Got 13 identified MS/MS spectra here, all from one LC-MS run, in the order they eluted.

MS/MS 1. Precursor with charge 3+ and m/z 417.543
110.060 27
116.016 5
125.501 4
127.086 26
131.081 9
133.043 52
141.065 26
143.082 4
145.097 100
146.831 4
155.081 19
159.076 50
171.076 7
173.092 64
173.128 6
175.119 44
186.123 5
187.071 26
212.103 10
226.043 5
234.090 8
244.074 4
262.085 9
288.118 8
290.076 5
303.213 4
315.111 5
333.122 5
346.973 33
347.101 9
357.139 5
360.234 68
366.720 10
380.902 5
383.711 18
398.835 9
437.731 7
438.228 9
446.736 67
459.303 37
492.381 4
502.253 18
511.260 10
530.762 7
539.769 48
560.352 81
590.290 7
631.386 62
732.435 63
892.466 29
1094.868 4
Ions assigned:
- 175.119: y(1) +R
- 303.213: y(2) +K
- 360.234: y(3) +G
- 459.303: y(4) +V
- 560.352: y(5) +T
- 631.386: y(6) +A
- 732.435: y(7) +T
- 366.720: y(7)++
- 892.466: y(8) +C[+57.0215]
- 446.736: y(8)++
- 511.260: y(9)++ +E
- 539.769: y(10)++ +G
- 590.290: y(11)++ +T
- 173.092: b(2) +AT
- 437.731: y(8)-H2O++
- 438.228: y(8)-NH3++
- 502.253: y(9)-H2O++
- 530.762: y(10)-H2O++
- 155.081: b(2)-H2O
- 212.103: b(3)-H2O
- 145.097: a(2)
- 131.081: TG-CO internal
- 141.065: TG-H2O internal
- 159.076: TG internal
- 186.123: GK internal
- 187.071: GE internal
- 234.090: C[+57.0215]T-CO internal
- 244.074: C[+57.0215]T-H2O internal
- 262.085: C[+57.0215]T internal
- 288.118: TGE internal
- 315.111: C[+57.0215]TA-H2O internal
- 333.122: C[+57.0215]TA internal
- 347.101: GEC[+57.0215] internal
- 133.043: imm. C(cam)
ID: ATGEC[+57.0215]TATVGKR 0.99

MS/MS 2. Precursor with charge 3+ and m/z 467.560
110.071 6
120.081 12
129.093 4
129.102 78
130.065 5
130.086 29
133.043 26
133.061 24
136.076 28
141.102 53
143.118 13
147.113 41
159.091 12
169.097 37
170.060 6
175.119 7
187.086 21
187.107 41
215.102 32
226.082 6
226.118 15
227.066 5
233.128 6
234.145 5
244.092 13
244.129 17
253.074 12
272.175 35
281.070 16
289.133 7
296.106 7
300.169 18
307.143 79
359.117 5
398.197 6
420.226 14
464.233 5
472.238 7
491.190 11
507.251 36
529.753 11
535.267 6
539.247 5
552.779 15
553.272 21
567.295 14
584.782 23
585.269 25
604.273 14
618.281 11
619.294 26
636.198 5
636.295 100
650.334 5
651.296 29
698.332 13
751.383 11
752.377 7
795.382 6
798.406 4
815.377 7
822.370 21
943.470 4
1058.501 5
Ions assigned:
- 147.113: y(1) +K
- 307.143: y(2) +C[+57.0215]
- 420.226: y(3) +I
- 567.295: y(4) +F
- 815.377: y(6) +TM[+15.9949]
- 943.470: y(7) +K
- 472.238: y(7)++
- 1058.501: y(8) +D
- 529.753: y(8)++
- 651.296: y(10)++ +DQ
- 215.102: b(2) +VD
- 129.102: y(1)-H2O
- 130.086: y(1)-NH3
- 289.133: y(2)-H2O
- 650.334: y(5)-CH4SO
- 751.383: y(6)-CH4SO
- 584.782: y(9)-H2O++
- 585.269: y(9)-NH3++
- 619.294: y(10)-CH4SO++
- 539.247: b(9)-NH3++
- 187.107: a(2)
- 359.117: DQD internal
- 120.081: imm. F
- 133.043: imm. C(cam)
ID: VDQDKTM[+15.9949]FIC[+57.0215]K 0.90

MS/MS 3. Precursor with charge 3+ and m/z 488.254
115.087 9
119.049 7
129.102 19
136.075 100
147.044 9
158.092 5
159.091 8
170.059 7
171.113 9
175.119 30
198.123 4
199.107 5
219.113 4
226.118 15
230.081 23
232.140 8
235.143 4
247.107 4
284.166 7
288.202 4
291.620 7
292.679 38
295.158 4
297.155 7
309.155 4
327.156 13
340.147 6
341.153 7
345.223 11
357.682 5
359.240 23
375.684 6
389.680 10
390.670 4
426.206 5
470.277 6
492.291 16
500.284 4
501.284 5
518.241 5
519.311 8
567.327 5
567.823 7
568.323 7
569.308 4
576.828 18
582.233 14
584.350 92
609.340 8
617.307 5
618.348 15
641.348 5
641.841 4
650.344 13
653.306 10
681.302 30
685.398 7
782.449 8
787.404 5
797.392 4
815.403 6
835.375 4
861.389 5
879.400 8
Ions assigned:
- 175.119: y(1) +R
- 288.202: y(2) +I
- 359.240: y(3) +A
- 584.350: y(5) +PQ
- 292.679: y(5)++
- 685.398: y(6) +T
- 782.449: y(7) +P
- 519.311: y(9)++ +RV
- 576.828: y(10)++ +D
- 650.344: y(11)++ +M[+15.9949]
- 582.233: b(4)
- 291.620: b(4)++
- 681.302: b(5) +V
- 341.153: b(5)++
- 389.680: b(6)++ +P
- 879.400: b(7) +T
- 158.092: y(1)-NH3
- 567.327: y(5)-NH3
- 284.166: y(5)-NH3++
- 567.823: y(10)-H2O++
- 618.348: y(11)-CH4SO++
- 247.107: b(2)-CH4SO
- 617.307: b(5)-CH4SO
- 815.403: b(7)-CH4SO
- 861.389: b(7)-H2O
- 653.306: a(5)
- 171.113: PT-CO internal
- 198.123: PQ-CO internal
- 199.107: PT internal
- 226.118: PQ internal
- 297.155: PQA internal
- 518.241: M[+15.9949]DRV internal
- 136.075: imm. Y
- 568.323: y(10)-H2O++ iso1
ID: YM[+15.9949]DRVPTPQAIR 0.99

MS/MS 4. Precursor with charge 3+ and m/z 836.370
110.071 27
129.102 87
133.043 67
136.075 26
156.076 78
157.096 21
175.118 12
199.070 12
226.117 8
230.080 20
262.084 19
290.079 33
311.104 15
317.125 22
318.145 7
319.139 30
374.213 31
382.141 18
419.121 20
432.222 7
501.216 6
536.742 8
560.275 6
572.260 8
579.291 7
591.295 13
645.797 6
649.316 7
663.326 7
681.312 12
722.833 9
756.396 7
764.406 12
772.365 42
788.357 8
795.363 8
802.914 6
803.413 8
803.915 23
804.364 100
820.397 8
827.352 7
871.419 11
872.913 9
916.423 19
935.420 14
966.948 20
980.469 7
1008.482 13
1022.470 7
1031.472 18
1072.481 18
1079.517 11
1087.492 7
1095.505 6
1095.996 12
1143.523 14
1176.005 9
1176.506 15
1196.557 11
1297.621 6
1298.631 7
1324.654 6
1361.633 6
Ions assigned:
- 156.076: y(1) +H
- 319.139: y(2) +Y
- 432.222: y(3) +L
- 579.291: y(4) +F
- 764.406: y(6) +GK
- 980.469: y(8) +TD
- 1095.505: y(9) +D
- 1196.557: y(10) +T
- 1324.654: y(11) +K
- 872.913: y(15)++
- 916.423: y(16)++ +S
- 966.948: y(17)++ +T
- 1031.472: y(18)++ +E
- 1095.996: y(19)++ +E
- 1176.005: y(20)++ +C[+57.0215]
- 157.096: b(2) +GV
- 317.125: b(3) +C[+57.0215]
- 1176.506: b(21)++
- 1022.470: y(18)-H2O++
- 129.102: a(2)
- 262.084: C[+57.0215]E-CO internal
- 290.079: C[+57.0215]E internal
- 419.121: C[+57.0215]EE internal
- 110.071: imm. H
- 133.043: imm. C(cam)
- 136.075: imm. Y
ID: GVC[+57.0215]EETSGAYEKTDTDGKFLYH 0.99

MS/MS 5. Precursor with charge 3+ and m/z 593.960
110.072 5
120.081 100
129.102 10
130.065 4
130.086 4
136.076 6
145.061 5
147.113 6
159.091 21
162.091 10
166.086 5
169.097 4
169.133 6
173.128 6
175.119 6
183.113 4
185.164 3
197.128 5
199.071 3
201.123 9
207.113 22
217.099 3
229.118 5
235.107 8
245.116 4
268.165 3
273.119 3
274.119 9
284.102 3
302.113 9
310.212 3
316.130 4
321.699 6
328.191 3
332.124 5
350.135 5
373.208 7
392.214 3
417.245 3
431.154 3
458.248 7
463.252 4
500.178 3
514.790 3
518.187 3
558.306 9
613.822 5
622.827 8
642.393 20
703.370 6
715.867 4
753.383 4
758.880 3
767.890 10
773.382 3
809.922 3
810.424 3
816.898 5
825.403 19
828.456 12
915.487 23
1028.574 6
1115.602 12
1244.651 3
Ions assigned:
- 175.119: y(1) +R
- 417.245: y(3) +LE
- 642.393: y(5) +PK
- 321.699: y(5)++
- 828.456: y(7) +GE
- 915.487: y(8) +S
- 458.248: y(8)++
- 1028.574: y(9) +L
- 514.790: y(9)++
- 1115.602: y(10) +S
- 558.306: y(10)++
- 1244.651: y(11) +E
- 622.827: y(11)++
- 715.867: y(12)++ +W
- 773.382: y(13)++ +D
- 816.898: y(14)++ +S
- 235.107: b(2) +FS
- 350.135: b(3) +D
- 613.822: y(11)-H2O++
- 217.099: b(2)-H2O
- 332.124: b(3)-H2O
- 207.113: a(2)
- 145.061: SG internal
- 173.128: SL-CO internal
- 183.113: SL-H2O internal
- 201.123: SL internal
- 274.119: DW-CO internal
- 302.113: DW internal
- 316.130: WE internal
- 431.154: DWE internal
- 518.187: SDWE internal
- 120.081: imm. F
- 159.091: imm. W
ID: FSDWESLSGEPKLER 0.90

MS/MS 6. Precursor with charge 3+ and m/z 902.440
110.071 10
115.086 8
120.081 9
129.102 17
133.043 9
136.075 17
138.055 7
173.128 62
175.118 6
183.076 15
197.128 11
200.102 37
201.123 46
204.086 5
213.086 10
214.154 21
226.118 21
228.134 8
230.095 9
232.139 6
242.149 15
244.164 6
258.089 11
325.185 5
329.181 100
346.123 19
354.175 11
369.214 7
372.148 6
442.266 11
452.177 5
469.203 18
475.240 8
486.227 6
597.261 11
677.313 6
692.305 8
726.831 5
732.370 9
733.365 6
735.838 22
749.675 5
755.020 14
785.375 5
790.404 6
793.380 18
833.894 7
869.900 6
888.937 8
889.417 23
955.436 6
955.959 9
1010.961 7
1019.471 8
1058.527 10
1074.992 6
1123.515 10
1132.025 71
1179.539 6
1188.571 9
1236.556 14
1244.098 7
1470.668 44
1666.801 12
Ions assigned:
- 175.118: y(1) +R
- 232.139: y(2) +G
- 475.240: y(4) +GW
- 677.313: y(6) +AM
- 790.404: y(7) +L
- 1179.539: y(10) +TQC[+57.0215]
- 1236.556: y(11) +G
- 1470.668: y(13) +PH
- 735.838: y(13)++
- 785.375: y(14)++ +V
- 1666.801: y(15) +P
- 833.894: y(15)++
- 955.436: y(17)++ +DQ
- 1019.471: y(18)++ +Q
- 1132.025: y(20)++ +PQ
- 1188.571: y(21)++ +L
- 201.123: b(2) +TV
- 329.181: b(3) +Q
- 442.266: b(4) +L
- 726.831: y(13)-H2O++
- 889.417: y(16)-NH3++
- 1010.961: y(18)-NH3++
- 1074.992: y(19)-NH3++
- 1123.515: y(20)-NH3++
- 1244.098: y(22)-NH3++
- 173.128: a(2)
- 197.128: PV internal
- 214.154: QL-CO internal
- 226.118: PQ internal
- 228.134: VQ internal
- 242.149: QL internal
- 325.185: QPV internal
- 354.175: PQQ internal
- 372.148: QQD internal
- 469.203: PQQD internal
- 597.261: PQQDQ internal
- 110.071: imm. H
- 133.043: imm. C(cam)
ID: TVQLPQQDQPVPHGTQC[+57.0215]LAMGWGR via the M+1 peak 0.90

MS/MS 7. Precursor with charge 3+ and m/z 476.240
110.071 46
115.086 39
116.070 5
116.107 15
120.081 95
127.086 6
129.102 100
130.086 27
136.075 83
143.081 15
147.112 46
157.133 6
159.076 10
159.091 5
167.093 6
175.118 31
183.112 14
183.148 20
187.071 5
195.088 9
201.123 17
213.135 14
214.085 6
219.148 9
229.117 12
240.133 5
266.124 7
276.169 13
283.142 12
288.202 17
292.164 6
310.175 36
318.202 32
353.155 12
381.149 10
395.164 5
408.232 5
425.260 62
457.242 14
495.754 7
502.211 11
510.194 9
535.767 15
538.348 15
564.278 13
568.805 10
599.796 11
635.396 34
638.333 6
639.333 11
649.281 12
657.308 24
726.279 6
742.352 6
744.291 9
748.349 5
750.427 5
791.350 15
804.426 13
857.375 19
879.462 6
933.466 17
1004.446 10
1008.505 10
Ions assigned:
- 147.112: y(1) +K
- 310.175: y(2) +Y
- 457.242: y(3) +F
- 804.426: y(6) +SFL
- 933.466: y(7) +E
- 535.767: y(8)++ +H
- 564.278: y(9)++ +G
- 599.796: y(10)++ +A
- 657.308: y(11)++ +D
- 229.117: b(2) +ID
- 857.375: b(8)
- 129.102: y(1)-H2O
- 130.086: y(1)-NH3
- 292.164: y(2)-H2O
- 201.123: a(2)
- 159.076: DA-CO internal
- 167.093: GH-CO internal
- 187.071: DA internal
- 195.088: GH internal
- 266.124: AGH internal
- 381.149: DAGH internal
- 395.164: AGHE internal
- 110.071: imm. H
- 120.081: imm. F
- 136.075: imm. Y
ID: IDAGHESFLFYK 0.99

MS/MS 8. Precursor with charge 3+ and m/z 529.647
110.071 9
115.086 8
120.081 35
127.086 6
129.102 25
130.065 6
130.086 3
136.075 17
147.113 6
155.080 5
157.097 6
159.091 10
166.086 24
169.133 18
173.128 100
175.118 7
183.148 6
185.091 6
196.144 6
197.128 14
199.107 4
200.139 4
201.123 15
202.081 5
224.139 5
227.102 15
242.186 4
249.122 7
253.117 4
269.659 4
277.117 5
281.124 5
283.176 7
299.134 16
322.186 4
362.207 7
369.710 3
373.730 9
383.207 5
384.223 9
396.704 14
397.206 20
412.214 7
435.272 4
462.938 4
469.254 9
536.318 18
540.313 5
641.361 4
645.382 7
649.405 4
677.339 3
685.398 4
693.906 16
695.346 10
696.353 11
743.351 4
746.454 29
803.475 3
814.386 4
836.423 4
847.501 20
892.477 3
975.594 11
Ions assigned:
- 175.118: y(1) +R
- 322.186: y(2) +F
- 435.272: y(3) +L
- 536.318: y(4) +T
- 649.405: y(5) +I
- 746.454: y(6) +P
- 373.730: y(6)++
- 847.501: y(7) +T
- 975.594: y(8) +K
- 645.382: y(11)++ +SNL
- 693.906: y(12)++ +P
- 462.938: y(12)+++
- 201.123: b(2) +SL
- 685.398: y(12)-NH3++
- 362.207: b(7)-NH3++
- 173.128: a(2)
- 157.097: PS-CO internal
- 185.091: PS internal
- 199.107: TP internal
- 202.081: SN internal
- 242.186: LK internal
- 281.124: PSN-H2O internal
- 299.134: PSN internal
- 540.313: PSNLK internal
- 641.361: PSNLKT internal
- 120.081: imm. F
ID: SLPSNLKTPITLFR 0.99

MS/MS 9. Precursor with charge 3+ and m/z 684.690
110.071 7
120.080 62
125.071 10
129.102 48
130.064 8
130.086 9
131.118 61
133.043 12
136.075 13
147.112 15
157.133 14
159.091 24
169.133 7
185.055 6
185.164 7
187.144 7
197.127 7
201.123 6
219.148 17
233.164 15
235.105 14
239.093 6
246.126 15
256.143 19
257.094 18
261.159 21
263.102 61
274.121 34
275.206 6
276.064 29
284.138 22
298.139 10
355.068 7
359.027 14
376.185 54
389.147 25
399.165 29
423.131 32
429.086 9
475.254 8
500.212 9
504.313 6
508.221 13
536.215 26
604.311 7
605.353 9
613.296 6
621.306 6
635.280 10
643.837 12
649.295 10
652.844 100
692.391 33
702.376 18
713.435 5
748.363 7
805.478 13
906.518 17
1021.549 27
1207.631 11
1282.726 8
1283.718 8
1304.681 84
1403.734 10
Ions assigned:
- 147.112: y(1) +K
- 275.206: y(2) +K
- 504.313: y(4) +TQ
- 605.353: y(5) +T
- 692.391: y(6) +S
- 805.478: y(7) +L
- 906.518: y(8) +T
- 1021.549: y(9) +D
- 1207.631: y(10) +W
- 604.311: y(10)++
- 1304.681: y(11) +P
- 652.844: y(11)++
- 1403.734: y(12) +V
- 702.376: y(12)++
- 274.121: b(2) +LC[+57.0215]
- 389.147: b(3) +D
- 536.215: b(4) +F
- 649.295: b(5) +I
- 748.363: b(6) +V
- 129.102: y(1)-H2O
- 130.086: y(1)-NH3
- 643.837: y(11)-H2O++
- 246.126: a(2)
- 508.221: a(4)
- 621.306: a(5)
- 169.133: VP-CO internal
- 197.127: VP internal
- 201.123: LS internal
- 233.164: FI-CO internal
- 235.105: DF-CO internal
- 256.143: PW-CO internal
- 261.159: FI internal
- 263.102: DF internal
- 276.064: C[+57.0215]D internal
- 284.138: PW internal
- 376.185: DFI internal
- 399.165: PWD internal
- 423.131: C[+57.0215]DF internal
- 475.254: DFIV internal
- 500.212: PWDT internal
- 613.296: PWDTL internal
- 120.080: imm. F
- 133.043: imm. C(cam)
- 159.091: imm. W
ID: LC[+57.0215]DFIVPWDTLSTTQKK 0.99

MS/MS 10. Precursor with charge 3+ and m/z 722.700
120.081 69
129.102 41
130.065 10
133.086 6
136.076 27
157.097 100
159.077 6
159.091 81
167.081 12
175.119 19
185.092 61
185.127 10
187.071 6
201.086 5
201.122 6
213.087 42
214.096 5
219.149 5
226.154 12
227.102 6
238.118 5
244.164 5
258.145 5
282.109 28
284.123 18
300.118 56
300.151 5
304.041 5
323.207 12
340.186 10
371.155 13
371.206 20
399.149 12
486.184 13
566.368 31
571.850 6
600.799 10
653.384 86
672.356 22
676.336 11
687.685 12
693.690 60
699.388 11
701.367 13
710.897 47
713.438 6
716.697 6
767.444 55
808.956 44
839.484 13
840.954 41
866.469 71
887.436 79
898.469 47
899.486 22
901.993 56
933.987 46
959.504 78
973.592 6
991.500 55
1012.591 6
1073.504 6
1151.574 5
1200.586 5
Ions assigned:
- 175.119: y(1) +R
- 571.850: y(10)++
- 653.384: y(11)++ +Y
- 710.897: y(12)++ +D
- 767.444: y(13)++ +L
- 840.954: y(14)++ +M[+15.9949]
- 898.469: y(15)++ +D
- 933.987: y(16)++ +A
- 991.500: y(17)++ +D
- 693.690: y(18)+++ +P
- 185.092: b(2) +SP
- 300.118: b(3) +D
- 371.155: b(4) +A
- 486.184: b(5) +D
- 699.388: y(6)-NH3
- 1012.591: y(9)-NH3
- 808.956: y(14)-CH4SO++
- 866.469: y(15)-CH4SO++
- 901.993: y(16)-CH4SO++
- 959.504: y(17)-CH4SO++
- 167.081: b(2)-H2O
- 282.109: b(3)-H2O
- 157.097: a(2)
- 701.367: precursor-CH4SO+++
- 716.697: precursor-H2O+++
- 159.077: DA-CO internal
- 187.071: DA internal
- 201.122: LS internal
- 213.087: PD internal
- 258.145: SLG internal
- 284.123: PDA internal
- 399.149: PDAD internal
- 136.076: imm. Y
ID: SPDADM[+15.9949]LDYLLSLGQISRR 0.99

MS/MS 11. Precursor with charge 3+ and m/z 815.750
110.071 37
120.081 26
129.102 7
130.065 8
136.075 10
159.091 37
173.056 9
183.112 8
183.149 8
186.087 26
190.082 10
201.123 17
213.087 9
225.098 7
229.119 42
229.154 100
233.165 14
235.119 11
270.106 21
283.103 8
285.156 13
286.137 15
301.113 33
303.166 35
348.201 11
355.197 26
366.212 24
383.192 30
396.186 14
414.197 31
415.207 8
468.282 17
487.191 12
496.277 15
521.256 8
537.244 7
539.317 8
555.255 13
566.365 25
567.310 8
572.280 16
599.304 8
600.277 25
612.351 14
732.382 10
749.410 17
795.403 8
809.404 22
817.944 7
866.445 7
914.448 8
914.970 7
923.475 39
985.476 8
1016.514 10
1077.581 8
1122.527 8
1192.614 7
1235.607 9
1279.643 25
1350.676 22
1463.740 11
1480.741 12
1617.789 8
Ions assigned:
- 229.154: y(2) +PL
- 366.212: y(3) +H
- 612.351: y(5) +FV
- 749.410: y(6) +H
- 1077.581: y(9) +NTL
- 1192.614: y(10) +D
- 1279.643: y(11) +S
- 1350.676: y(12) +A
- 732.382: y(13)++ +L
- 923.475: y(17)++
- 1016.514: y(18)++ +W
- 229.119: b(2) +LD
- 286.137: b(3) +G
- 414.197: b(4) +Q
- 600.277: b(5) +W
- 348.201: y(3)-H2O
- 866.445: y(16)-NH3++
- 914.970: y(17)-NH3++
- 396.186: b(4)-H2O
- 1235.607: b(12)-H2O
- 201.123: a(2)
- 572.280: a(5)
- 173.056: DG internal
- 186.087: GQ internal
- 213.087: PD internal
- 235.119: HP internal
- 270.106: PDG internal
- 301.113: DGQ internal
- 383.192: PDGL internal
- 487.191: DGQW internal
- 496.277: PDGLL internal
- 567.310: PDGLLA internal
- 110.071: imm. H
- 120.081: imm. F
- 159.091: imm. W
ID: LDGQWPDGLLASDNTLHFVHPL 0.90

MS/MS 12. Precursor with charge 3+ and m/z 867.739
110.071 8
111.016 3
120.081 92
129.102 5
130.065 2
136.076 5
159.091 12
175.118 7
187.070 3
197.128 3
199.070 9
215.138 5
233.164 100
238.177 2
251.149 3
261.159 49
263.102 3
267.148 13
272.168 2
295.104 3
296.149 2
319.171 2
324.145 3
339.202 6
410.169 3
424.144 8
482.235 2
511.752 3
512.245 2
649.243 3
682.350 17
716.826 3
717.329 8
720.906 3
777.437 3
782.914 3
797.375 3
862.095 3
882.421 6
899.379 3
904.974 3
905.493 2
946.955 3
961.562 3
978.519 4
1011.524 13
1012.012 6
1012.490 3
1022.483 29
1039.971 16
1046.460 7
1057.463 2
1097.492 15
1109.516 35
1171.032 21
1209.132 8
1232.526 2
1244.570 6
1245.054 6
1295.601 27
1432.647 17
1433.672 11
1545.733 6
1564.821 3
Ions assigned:
- 175.118: y(1) +R
- 319.171: y(3) +GS
- 482.235: y(4) +Y
- 682.350: y(6) +SL
- 797.375: y(7) +D
- 1022.483: y(9) +PQ
- 511.752: y(9)++
- 1109.516: y(10) +S
- 1295.601: y(11) +W
- 1432.647: y(12) +H
- 716.826: y(12)++
- 1545.733: y(13) +L
- 882.421: y(15)++ +AF
- 946.955: y(16)++ +E
- 1039.971: y(18)++ +GE
- 1097.492: y(19)++ +D
- 1171.032: y(20)++ +F
- 1244.570: y(21)++ +F
- 261.159: b(2) +IF
- 233.164: a(2)
- 187.070: GE internal
- 251.149: LH internal
- 263.102: FD internal
- 296.149: HW-CO internal
- 324.145: HW internal
- 410.169: FFD internal
- 110.071: imm. H
- 120.081: imm. F
- 136.076: imm. Y
- 159.091: imm. W
ID: IFFDGEEAFLHWSPQDSLYGSR 0.99

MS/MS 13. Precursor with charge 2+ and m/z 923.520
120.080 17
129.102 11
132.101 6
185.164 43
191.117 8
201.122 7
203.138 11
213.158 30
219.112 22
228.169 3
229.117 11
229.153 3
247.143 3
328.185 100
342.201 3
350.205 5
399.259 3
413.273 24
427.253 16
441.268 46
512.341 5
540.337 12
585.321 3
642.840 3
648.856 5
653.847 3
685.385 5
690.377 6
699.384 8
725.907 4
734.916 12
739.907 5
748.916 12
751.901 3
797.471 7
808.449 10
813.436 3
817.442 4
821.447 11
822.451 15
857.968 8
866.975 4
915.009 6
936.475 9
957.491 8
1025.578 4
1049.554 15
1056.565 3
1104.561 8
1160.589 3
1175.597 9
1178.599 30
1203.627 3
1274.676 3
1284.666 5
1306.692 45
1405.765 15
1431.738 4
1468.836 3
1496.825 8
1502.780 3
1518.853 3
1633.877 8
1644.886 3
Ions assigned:
- 132.101: y(1) +L
- 203.138: y(2) +A
- 350.205: y(3) +F
- 821.447: y(7)
- 936.475: y(8) +D
- 1049.554: y(9) +L
- 1178.599: y(10) +E
- 1306.692: y(11) +K
- 653.847: y(11)++
- 1405.765: y(12) +V
- 1518.853: y(13) +L
- 1633.877: y(14) +D
- 817.442: y(14)++
- 866.975: y(15)++ +V
- 213.158: b(2) +IV
- 328.185: b(3) +D
- 441.268: b(4) +L
- 540.337: b(5) +V
- 797.471: b(7) +KE
- 1025.578: b(9) +LD
- 648.856: b(11)++ +RD
- 699.384: b(12)++ +T
- 1496.825: b(13) +V
- 748.916: b(13)++
- 822.451: b(14)++ +F
- 857.968: b(15)++ +A
- 1160.589: y(10)-H2O
- 690.377: b(12)-H2O++
- 739.907: b(13)-H2O++
- 813.436: b(14)-H2O++
- 185.164: a(2)
- 413.273: a(4)
- 512.341: a(5)
- 1468.836: a(13)
- 915.009: precursor-NH3++
- 191.117: FA-CO internal
- 201.122: TV internal
- 219.112: FA internal
- 228.169: VK internal
- 229.117: DL internal
- 247.143: VF internal
- 427.253: VDLV internal
- 120.080: imm. F
ID: IVDLVKELDRDTVFAL 0.99

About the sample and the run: Species: Homo sapiens. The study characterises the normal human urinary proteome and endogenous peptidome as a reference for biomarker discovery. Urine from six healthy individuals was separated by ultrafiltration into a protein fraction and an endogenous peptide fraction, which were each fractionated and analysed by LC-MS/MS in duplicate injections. Fragmentation technique: HCD.